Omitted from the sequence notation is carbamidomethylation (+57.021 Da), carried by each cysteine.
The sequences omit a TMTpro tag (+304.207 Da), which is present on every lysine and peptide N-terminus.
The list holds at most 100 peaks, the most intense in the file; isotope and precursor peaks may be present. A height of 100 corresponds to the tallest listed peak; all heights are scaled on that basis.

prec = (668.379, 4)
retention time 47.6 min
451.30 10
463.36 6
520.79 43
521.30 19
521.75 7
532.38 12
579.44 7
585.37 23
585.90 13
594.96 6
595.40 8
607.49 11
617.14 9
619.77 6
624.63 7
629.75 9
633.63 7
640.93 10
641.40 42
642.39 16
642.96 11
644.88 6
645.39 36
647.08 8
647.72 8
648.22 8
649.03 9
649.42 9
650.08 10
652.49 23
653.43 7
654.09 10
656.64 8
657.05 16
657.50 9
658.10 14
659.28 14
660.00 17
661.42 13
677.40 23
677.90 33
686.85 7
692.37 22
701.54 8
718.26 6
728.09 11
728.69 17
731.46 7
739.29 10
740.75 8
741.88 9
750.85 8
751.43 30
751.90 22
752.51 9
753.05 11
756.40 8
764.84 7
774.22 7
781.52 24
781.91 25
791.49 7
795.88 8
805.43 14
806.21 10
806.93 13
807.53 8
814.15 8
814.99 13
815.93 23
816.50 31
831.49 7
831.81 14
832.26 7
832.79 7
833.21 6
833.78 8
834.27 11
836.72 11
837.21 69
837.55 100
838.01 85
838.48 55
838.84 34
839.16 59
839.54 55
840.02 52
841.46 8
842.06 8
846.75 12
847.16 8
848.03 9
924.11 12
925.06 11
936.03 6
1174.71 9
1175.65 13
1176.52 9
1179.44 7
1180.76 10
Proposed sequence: KSTDEPSEKDALQPGR - 99%
Modified residues: only the fixed ones; Chemical formula: C96[13C]21H195N25[15N]6O38; Backbone bonds with an ion: 7 of 15; Residues whose order the peaks leave open: T3-D4, P6-E8, A11-R16
Ion assignments:
520.79,b4²⁺
585.37,b5²⁺
594.96,y8²⁺
641.40,y6
642.39,y6 13C
645.39,y15³⁺
677.40,b7²⁺ or b10³⁺
741.88,b8²⁺
751.43,y11²⁺
756.40,y7
815.93,y12²⁺
924.11,y14²⁺

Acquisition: The sample originates from Macaca mulatta. Sample details: run type: fraction series; material: seminal fluid; mixed conditions: pre-THC, moderate THC, heavy THC and post-discontinuation samples plus pooled reference. For digestion, trypsin was used. Measured on Orbitrap Fusion. MS2 resolution: low (0.5 m/z tolerance).